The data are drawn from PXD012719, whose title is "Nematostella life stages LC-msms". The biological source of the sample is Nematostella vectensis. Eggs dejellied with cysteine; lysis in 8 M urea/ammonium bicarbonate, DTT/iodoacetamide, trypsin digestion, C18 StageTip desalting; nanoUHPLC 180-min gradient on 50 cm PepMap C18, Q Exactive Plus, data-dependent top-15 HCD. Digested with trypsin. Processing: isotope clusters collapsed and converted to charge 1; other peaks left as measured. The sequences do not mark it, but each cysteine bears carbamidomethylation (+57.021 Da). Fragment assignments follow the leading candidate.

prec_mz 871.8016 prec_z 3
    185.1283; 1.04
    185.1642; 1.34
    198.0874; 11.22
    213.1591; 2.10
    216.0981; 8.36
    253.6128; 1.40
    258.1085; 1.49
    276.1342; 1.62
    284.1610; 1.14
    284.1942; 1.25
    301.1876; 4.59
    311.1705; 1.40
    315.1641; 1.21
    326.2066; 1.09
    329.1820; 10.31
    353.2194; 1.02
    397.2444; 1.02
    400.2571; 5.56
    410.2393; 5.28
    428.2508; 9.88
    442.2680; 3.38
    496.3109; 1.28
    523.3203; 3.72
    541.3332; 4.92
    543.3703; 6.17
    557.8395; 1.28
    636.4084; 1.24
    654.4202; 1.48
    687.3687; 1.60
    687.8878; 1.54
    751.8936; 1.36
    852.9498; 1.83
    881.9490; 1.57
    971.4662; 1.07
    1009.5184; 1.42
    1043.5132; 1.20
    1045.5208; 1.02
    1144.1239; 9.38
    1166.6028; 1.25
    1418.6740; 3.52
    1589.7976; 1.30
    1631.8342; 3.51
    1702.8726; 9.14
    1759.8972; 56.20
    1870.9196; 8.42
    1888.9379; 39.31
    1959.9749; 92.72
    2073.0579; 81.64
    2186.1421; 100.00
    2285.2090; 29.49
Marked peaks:
543.3703 y4
1631.8342 y14
1702.8726 y15 +A
1759.8972 y16 +G
1888.9379 y17 +E
1959.9749 y18 +A
2073.0579 y19 +L
2186.1421 y20 +I
2285.2090 y21 +V
216.0981 b3 +GSA
329.1820 b4 +L
428.2508 b5 +V
541.3332 b6 +I
654.4202 b7 +L
1870.9196 y17-H2O
198.0874 b3-H2O
311.1705 b4-H2O
410.2393 b5-H2O
523.3203 b6-H2O
636.4084 b7-H2O
301.1876 a4
400.2571 a5
185.1283 internal-AL
185.1642 internal-LV-CO
213.1591 internal-LV
258.1085 internal-AEG
284.1942 internal-ALV
Matches:
- GSALVILAEGAEEMEAVITADVLRR	very strong
Mods: none | Chemical formula: C112H193N31O38S | Theoretical neutral mass: 2612.3844 Da | Mass error: -0.5 ppm | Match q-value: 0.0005 | Organism: Nematostella vectensis | Observed mass: 2612.383 Da | Order not fixed by the main ion series: G1-A3, E12-D21, V22-R25